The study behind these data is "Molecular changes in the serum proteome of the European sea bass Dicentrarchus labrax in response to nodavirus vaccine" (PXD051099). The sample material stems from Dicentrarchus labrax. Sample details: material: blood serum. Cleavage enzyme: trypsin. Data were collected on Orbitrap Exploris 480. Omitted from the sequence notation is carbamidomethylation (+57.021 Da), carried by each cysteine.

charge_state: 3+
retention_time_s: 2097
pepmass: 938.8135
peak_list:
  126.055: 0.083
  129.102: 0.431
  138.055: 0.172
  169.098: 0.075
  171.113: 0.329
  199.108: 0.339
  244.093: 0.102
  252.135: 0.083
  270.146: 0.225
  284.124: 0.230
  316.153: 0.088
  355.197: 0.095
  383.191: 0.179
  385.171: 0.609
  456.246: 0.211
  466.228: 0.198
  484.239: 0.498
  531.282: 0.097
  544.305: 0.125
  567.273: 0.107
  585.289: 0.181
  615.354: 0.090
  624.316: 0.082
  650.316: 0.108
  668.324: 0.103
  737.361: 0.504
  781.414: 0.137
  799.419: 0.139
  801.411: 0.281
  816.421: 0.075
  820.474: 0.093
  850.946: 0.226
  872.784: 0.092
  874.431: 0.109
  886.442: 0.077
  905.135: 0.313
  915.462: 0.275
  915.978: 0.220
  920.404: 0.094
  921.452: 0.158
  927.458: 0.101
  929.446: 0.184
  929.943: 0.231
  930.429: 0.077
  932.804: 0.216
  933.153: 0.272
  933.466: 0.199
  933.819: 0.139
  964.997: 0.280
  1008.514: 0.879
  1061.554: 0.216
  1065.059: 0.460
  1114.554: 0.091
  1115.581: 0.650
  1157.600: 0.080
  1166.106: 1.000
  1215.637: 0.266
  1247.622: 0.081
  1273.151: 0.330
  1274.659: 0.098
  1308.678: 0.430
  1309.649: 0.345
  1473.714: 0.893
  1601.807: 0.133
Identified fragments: y(21)++ (1166.106); y(13) (1473.714); y(18)++ (1008.514); y(20)++ (1115.581); b(4) (385.171); y(13)++ (737.361); b(5) (484.239); y(19)++ (1065.059); y(1)-H2O (129.102); y(24)++ (1308.678); b(2) (199.108); y(23)++ (1273.151); a(2) (171.113); y(25)+++ (905.135); y(14)++ (801.411); y(17)++ (964.997); y(16)++ (915.462); precursor-NH3+++ (933.153); y(22)++ (1215.637); internal PAD (284.124); y(15)++ (850.946); b(3) (270.146); precursor-H2O+++ (932.804); y(9) (1061.554); a(5) (456.246); b(5)-H2O (466.228); b(6) (585.289); internal PADV (383.191); b(8) (799.419); b(8)-H2O (781.414); y(14) (1601.807); b(6)-H2O (567.273); b(7)-H2O (668.324); y(9)++ (531.282); internal KPE (355.197); y(24)+++ (872.784); b(11) (1114.554); y(5) (615.354); internal DVT (316.153); b(3)-H2O (252.135); y(11)++ (624.316); y(11) (1247.622); y(21)-NH3++ (1157.600); b(9) (886.442); internal PA (169.098)
Possible sequences:
1. TPADVTTLSVEVKPEADCTGKSQRPK - 0.99
PTMs: only the fixed ones
Molecular formula: C118H200N34O43S
Calculated monoisotopic mass: 2813.4229 Da
Matched intensity: 82%
Bonds covered: 16 of 25
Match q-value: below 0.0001
Measured neutral mass: 2813.419 Da